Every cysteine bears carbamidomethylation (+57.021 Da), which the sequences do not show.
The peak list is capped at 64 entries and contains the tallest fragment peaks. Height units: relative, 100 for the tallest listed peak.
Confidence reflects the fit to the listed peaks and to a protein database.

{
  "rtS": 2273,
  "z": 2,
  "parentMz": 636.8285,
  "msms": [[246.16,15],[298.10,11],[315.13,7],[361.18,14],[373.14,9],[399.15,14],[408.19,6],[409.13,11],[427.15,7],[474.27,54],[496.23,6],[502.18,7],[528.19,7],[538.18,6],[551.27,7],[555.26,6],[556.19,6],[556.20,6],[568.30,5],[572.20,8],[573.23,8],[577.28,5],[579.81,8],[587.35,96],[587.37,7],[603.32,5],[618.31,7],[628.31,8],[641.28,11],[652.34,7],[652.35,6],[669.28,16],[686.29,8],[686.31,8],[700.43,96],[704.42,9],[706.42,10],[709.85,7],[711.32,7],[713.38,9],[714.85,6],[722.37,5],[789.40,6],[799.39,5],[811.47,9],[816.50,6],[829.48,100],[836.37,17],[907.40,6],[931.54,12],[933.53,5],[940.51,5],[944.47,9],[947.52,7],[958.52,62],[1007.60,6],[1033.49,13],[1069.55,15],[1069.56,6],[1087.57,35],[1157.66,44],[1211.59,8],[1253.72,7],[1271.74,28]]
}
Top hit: ANEEELILDAR
Match probability: 0.99
Also possible: none close
Modified residues: none
Molecular formula: C53H89N15O21
Calculated monoisotopic mass: 1271.6357 Da
Intensity explained: 59%
Cleavages seen: 8 of 10
Order not shown by the fragments: A1-N2, A10-R11
Marked peaks:
  246.16 y2
  298.10 b3-NH3
  315.13 b3
  361.18 y3
  373.14 int(NEE)
  427.15 b4-NH3
  474.27 y4
  502.18 int(NEEE)
  556.19 b5-NH3
  587.35 y5
  628.31 p-NH3²⁺
  669.28 b6-NH3
  700.43 y6
  799.39 b7
  811.47 y7-H2O
  829.48 y7
  940.51 y8-H2O
  958.52 y8
  1069.55 y9-H2O
  1087.57 y9

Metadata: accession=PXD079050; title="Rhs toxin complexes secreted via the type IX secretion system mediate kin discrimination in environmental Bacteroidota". The biological material was derived from Chryseobacterium nematophagum. Conditions of this sample: material: culture supernatant (secreted proteins); time: overnight culture; extract: TCA precipitation. The protease here was trypsin. The instrument used was timsTOF HT.